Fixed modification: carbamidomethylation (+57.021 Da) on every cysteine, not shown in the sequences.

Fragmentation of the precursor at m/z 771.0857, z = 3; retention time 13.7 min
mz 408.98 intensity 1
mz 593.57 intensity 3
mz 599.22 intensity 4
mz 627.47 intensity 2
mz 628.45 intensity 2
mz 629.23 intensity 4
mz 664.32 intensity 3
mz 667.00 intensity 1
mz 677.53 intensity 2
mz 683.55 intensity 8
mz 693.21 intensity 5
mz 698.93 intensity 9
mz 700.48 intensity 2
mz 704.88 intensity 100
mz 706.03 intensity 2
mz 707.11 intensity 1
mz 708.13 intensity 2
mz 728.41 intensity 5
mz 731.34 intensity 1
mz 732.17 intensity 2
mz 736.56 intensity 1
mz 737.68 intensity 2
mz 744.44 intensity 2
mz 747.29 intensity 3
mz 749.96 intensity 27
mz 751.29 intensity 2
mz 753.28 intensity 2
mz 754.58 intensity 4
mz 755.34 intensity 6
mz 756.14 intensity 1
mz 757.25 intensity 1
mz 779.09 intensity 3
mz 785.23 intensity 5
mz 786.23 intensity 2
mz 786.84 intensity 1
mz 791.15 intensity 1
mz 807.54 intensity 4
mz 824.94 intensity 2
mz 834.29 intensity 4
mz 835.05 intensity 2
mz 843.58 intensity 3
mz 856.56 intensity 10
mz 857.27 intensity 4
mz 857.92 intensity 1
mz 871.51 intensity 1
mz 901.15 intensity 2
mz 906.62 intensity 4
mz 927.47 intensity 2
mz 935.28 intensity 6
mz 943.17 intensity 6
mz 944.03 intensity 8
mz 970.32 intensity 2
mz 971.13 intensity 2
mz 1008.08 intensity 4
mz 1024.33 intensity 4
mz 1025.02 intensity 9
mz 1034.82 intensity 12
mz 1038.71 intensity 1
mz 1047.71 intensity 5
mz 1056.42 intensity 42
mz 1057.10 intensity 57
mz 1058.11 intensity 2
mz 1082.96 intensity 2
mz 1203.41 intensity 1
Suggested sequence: AKPESLEPKKM[Oxidation]EAASVVQQPK
P(correct): 0.99
Molecular formula: C100H171N27O33S
Monoisotopic mass: 2310.2253 Da
Precursor error: +4.3 ppm
Explained intensity: 50%
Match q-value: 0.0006
From protein: PTS system mannose-specific EIIAB component (C8U37_10881, A0A2T5IL11)
Position in protein: 128-148
Organism: Trichococcus patagoniensis
Observed mass: 2310.235 Da
Order not shown by the fragments: A1-K2, E4-L6, P8-A13, P20-K21
Fragment annotation:
y5	599.22
y19-H2O^3 or y19-NH3^3	698.93
y19^3	704.88
b13^2	728.41
b7	755.34
b7 iso1	756.14
y7	785.23
y7 iso1	786.23
b15^2	807.54
y15^2	843.58
y8 or b16^2	856.56
b17^2	906.62
b18^2	970.32
y18^2	1008.08
b19^2	1034.82
y10 or y19^2	1056.42

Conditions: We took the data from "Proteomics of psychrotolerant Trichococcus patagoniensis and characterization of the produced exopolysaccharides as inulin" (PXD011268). Source organism: Trichococcus patagoniensis. Sample conditions: strain: DSM 18806T; material: cells; treatment: growth at 30 °C; extract: French press lysate, in-gel tryptic digest; fraction: gel slice c. enzyme=trypsin. Instrument = LTQ Orbitrap; fragmentation = CID. Fragment tolerance: 0.5 m/z.